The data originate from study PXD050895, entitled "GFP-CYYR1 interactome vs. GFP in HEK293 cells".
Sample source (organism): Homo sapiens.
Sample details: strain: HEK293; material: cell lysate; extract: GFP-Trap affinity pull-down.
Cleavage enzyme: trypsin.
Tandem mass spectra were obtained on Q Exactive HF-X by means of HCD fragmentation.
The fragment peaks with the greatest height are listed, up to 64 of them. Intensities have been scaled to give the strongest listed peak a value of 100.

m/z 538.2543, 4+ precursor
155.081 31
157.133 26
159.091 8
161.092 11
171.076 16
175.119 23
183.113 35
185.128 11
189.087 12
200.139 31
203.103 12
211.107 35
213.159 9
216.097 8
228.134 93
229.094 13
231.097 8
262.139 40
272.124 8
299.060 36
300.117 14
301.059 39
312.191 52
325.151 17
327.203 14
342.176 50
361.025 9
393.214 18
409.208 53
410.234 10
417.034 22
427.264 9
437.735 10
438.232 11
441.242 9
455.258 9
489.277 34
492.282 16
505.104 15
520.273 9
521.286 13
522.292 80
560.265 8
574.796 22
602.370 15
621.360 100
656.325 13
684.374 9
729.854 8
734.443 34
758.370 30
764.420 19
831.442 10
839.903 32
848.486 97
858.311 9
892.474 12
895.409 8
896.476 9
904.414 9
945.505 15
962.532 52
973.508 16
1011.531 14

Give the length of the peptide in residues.
The peptide is 18 residues long.

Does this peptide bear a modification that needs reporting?
No modifications to list.

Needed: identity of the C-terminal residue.
Residue: arginine (R).

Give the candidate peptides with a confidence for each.
GPSTEYGFYHDFFLGKER
Assignment confidence: firm
Alternative assignments: none in contention

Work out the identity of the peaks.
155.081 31 b2
157.133 26 ?
159.091 8 ?
161.092 11 ?
171.076 16 ?
175.119 23 y1
183.113 35 ?
185.128 11 ?
189.087 12 ?
200.139 31 ?
203.103 12 ?
211.107 35 ?
213.159 9 ?
216.097 8 ?
228.134 93 ?
229.094 13 ?
231.097 8 ?
262.139 40 ?
272.124 8 ?
299.060 36 ?
300.117 14 ?
301.059 39 ?
312.191 52 ?
325.151 17 b4-H2O
327.203 14 ?
342.176 50 ?
361.025 9 ?
393.214 18 ?
409.208 53 ?
410.234 10 ?
417.034 22 ?
427.264 9 ?
437.735 10 ?
438.232 11 ?
441.242 9 ?
455.258 9 ?
489.277 34 y4
492.282 16 ?
505.104 15 ?
520.273 9 ?
521.286 13 ?
522.292 80 ?
560.265 8 y13³⁺
574.796 22 y9²⁺
602.370 15 y5
621.360 100 ?
656.325 13 y10²⁺
684.374 9 ?
729.854 8 y11²⁺
734.443 34 ?
758.370 30 y12²⁺
764.420 19 ?
831.442 10 ?
839.903 32 y13²⁺
848.486 97 ?
858.311 9 ?
892.474 12 ?
895.409 8 y14-H2O²⁺
896.476 9 ?
904.414 9 y14²⁺
945.505 15 ?
962.532 52 ?
973.508 16 ?
1011.531 14 y8
Further peaks fit a co-eluting peptide: LNNLVLFDK/2 at m/z 538.31, with b2 at 228.134, y2 at 262.139, b3 at 342.176, y3 at 409.208, b4 at 455.258, y4 at 522.292, y5 at 621.360, y6 at 734.443, y7 at 848.486, y8 at 962.532